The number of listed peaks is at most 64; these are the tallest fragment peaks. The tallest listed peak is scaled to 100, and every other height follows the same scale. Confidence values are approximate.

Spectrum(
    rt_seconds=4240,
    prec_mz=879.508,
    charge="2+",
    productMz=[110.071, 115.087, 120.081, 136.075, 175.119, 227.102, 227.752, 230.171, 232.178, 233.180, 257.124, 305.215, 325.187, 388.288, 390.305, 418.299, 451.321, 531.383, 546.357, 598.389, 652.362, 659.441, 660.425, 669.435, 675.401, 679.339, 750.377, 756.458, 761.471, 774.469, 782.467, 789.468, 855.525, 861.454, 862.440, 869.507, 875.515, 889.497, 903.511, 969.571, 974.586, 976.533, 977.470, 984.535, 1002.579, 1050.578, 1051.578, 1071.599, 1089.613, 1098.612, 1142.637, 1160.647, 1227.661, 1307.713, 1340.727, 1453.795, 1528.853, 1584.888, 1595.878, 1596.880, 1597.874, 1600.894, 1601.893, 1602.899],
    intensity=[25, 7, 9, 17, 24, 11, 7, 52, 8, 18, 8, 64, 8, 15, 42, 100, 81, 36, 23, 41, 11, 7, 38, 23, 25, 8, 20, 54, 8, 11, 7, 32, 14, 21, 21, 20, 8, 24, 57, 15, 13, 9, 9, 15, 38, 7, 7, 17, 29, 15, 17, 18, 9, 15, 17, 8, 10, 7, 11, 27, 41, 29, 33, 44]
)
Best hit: (tmtpro)-LQEVDSLW(diox)K(tmtpro) (very likely)
Mods: a TMTpro tag on the N-terminus, dioxidation on W8 and a TMTpro tag on K9
Calculated monoisotopic mass: 1756.9856 Da
Matched intensity: 36%
Protein match: Nucleolar protein 58 (NOP58, Q9Y2X3)
Organism: Homo sapiens
Observed mass: 1757.001 Da
Stretches of unproven order: none
Fragment ions:
ion	m/z
b1	418.299
y1	451.321
intact tag	305.215
b4-H2O	756.458
a1	390.305
b7	1089.613
b3	675.401
b5	889.497
b2	546.357
y4	869.507
b7-H2O	1071.599
y5	984.535
y2-NH3	652.362
b4	774.469
b6	976.533
y3	782.467

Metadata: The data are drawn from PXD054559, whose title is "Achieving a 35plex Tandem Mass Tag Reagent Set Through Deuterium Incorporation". This sample is of Homo sapiens origin. Experimental condition: material: cells. The enzyme used for digestion was trypsin. Spectra were acquired by HCD fragmentation.